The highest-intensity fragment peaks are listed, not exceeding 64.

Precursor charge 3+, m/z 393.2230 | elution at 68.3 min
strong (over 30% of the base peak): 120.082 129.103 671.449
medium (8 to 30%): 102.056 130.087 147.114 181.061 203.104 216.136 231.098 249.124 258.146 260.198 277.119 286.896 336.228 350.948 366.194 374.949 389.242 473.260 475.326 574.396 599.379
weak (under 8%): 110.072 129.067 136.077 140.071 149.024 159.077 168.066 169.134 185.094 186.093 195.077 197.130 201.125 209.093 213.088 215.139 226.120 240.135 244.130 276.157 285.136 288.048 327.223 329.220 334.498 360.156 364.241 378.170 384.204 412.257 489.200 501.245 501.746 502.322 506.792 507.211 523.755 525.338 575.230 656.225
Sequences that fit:
#1 FETEPVSKLK | almost certain, 99%
Chemical formula: C54H88N12O17; Precursor mass error: +6.9 ppm; Explained intensity: 66%; Measured neutral mass: 1176.647 Da
Marked peaks: y1 at 147.114; y2 at 260.198; y4 at 475.326; y5 at 574.396; y6 at 671.449; y6(2+) at 336.228; b2 at 277.119; b3 at 378.170; b4 at 507.211; y1-H2O at 129.103; y1-NH3 at 130.087; y6-H2O(2+) at 327.223; y9-H2O(2+) at 506.792; b3-H2O at 360.156; b4-H2O at 489.200; a2 at 249.124; int. PV-CO at 169.134; int. PV at 197.130; int. ET-CO at 203.104; int. ET-H2O at 213.088; int. SK at 216.136; int. ET at 231.098; int. SKL at 329.220; int. PVSK at 412.257; int. PVSKL at 525.338; imm(E) at 102.056; imm(F) at 120.082

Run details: Sample species: Homo sapiens. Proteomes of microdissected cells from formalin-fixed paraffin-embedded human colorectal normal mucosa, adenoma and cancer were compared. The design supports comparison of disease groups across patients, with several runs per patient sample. The sample: material: colorectal tissue, microdissected cells (FFPE); clinical group: adenoma. The protease here was trypsin. Fragmentation type: HCD.